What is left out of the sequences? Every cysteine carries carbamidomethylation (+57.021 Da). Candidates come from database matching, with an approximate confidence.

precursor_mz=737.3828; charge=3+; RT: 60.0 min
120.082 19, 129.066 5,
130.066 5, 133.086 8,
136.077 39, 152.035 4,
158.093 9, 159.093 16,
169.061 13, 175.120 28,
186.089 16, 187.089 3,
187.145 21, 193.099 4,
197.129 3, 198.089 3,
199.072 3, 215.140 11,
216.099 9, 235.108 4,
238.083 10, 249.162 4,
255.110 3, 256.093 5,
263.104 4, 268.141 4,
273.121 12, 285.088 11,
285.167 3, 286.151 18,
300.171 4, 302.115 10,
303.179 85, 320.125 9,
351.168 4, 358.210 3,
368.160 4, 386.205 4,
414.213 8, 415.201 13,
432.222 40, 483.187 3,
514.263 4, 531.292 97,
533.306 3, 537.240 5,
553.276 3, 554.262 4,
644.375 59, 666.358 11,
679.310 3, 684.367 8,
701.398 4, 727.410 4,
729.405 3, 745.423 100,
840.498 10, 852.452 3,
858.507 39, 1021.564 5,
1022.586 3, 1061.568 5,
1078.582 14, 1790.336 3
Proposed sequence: GQSQGLIWDFGYLTLVEQR [very high]
Mods: none
Molecular formula: C101H152N26O30
Error: +4.4 ppm
Intensity explained: 88%
Backbone bonds with an ion: 11 of 18
Observed mass: 2209.127 Da
Residues the ladder does not order: G1-Q2, Q4-I7, W8-G11
Peaks accounted for: y1+ at 175.120, y2+ at 303.179, y3+ at 432.222, y4+ at 531.292, y5+ at 644.375, y6+ at 745.423, y7+ at 858.507, y8+ at 1021.564, b2+ at 186.089, b3+ at 273.121, b7+ at 684.367, y2-H2O+ at 285.167, y2-NH3+ at 286.151, y3-H2O+ at 414.213, y4-NH3+ at 514.263, y6-H2O+ at 727.410, y7-H2O+ at 840.498, y9-NH3+ at 1061.568, b2-NH3+ at 169.061, b3-H2O+ at 255.110, b3-NH3+ at 256.093, b6-H2O+ at 553.276, b6-NH3+ at 554.262, b7-H2O+ at 666.358, a2+ at 158.093, int. LT-CO at 187.145, int. LT-H2O at 197.129, int. QS-H2O at 198.089, int. LT at 215.140, int. QS at 216.099, int. DF-CO at 235.108, int. DF at 263.104, int. IW at 300.171, int. WD at 302.115, int. DFG at 320.125, int. FGY at 368.160, int. SQGL at 386.205, int. IWD at 415.201, int. DFGY at 483.187, imm(F) at 120.082, imm(Y) at 136.077, imm(W) at 159.093

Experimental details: Sample from Homo sapiens. Protein digestion was performed with trypsin. Fragmentation: HCD.